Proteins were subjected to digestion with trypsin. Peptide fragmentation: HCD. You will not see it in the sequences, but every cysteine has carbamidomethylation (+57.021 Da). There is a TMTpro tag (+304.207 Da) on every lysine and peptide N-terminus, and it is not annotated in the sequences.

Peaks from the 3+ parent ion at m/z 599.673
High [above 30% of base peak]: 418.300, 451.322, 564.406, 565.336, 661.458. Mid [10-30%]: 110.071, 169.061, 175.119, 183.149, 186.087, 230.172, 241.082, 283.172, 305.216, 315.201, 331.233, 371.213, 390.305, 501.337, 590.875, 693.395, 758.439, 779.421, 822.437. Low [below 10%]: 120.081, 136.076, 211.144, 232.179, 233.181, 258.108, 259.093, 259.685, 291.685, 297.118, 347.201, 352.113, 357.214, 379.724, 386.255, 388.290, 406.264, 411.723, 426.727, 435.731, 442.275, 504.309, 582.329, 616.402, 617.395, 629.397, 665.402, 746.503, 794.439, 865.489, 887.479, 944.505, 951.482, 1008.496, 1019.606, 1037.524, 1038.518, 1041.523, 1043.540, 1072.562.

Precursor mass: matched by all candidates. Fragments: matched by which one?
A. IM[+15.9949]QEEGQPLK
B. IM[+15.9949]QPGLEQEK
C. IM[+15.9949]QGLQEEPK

Answer: A
How many b and y ions does each candidate match? 10 for A, 4 for B and 4 for C.

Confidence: 99%
Interpreted peaks:
- PL-CO internal, 183.149
- GQ internal, 186.087
- PL internal, 211.144
- EE-H2O internal, 241.082
- QE internal, 258.108
- EE internal, 259.093
- intact tag, 305.216
- y3²⁺, 331.233
- a1, 390.305
- b1, 418.300
- y1, 451.322
- b2-CH4SO, 501.337
- y2, 564.406
- b2, 565.336
- b3-CH4SO, 629.397
- y3, 661.458
- a3, 665.402
- b3, 693.395
- b4-CH4SO, 758.439
- a4, 794.439
- b4, 822.437
- b5-CH4SO, 887.479
- b6-CH4SO, 944.505
- b5, 951.482
- b6, 1008.496
- b7-CH4SO, 1072.562